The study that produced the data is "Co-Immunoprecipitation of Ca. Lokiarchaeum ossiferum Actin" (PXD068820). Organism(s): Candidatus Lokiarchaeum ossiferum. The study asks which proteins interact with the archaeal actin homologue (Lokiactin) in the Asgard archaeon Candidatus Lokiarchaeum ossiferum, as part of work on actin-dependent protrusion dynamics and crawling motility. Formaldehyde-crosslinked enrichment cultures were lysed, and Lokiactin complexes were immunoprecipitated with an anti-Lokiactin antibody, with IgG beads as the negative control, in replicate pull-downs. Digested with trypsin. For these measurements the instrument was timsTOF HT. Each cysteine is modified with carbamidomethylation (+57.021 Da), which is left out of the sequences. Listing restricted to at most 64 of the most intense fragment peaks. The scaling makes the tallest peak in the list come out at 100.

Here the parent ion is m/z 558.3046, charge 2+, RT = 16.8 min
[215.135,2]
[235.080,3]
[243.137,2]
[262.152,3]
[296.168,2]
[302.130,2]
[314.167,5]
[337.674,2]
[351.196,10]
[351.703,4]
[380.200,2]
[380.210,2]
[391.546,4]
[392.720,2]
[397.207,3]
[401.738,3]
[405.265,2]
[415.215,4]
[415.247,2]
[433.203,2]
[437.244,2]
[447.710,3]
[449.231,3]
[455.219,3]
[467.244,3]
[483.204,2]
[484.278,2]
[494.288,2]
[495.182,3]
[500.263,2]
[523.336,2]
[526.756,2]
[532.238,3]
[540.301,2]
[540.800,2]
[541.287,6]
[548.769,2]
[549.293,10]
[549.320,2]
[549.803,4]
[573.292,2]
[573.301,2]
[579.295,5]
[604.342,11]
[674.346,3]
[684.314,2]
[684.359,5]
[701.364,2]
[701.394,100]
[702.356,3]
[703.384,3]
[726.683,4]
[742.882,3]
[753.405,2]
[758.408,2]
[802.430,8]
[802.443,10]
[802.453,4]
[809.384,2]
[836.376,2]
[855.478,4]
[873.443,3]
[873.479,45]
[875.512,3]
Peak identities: 604.342 [y5] | 701.394 [y6 +P] | 351.196 [y6²⁺] | 802.443 [y7 +T] | 873.479 [y8 +A] | 437.244 [y8²⁺] | 243.137 [b2 +EI] | 314.167 [b3 +A] | 415.215 [b4 +T] | 684.359 [y6-NH3] | 392.720 [y7-H2O²⁺] | 855.478 [y8-H2O] | 397.207 [b4-H2O] | 215.135 [a2] | 549.293 [precursor-H2O²⁺] | 549.803 [precursor-NH3²⁺]
Best hit: EIATPAETRK
Match confidence: 90%
Other candidates: none in contention
Monoisotopic mass: 1114.5982 Da
Error: -3.2 ppm
Bond coverage: 4 of 9
Protein match: 3-keto-5-aminohexanoate cleavage protein (NEF87_002601, A0ABY6HS27)
Species: Candidatus Lokiarchaeum
Neutral mass: 1114.595 Da
Stretches of unproven order: E1-I2, A6-K10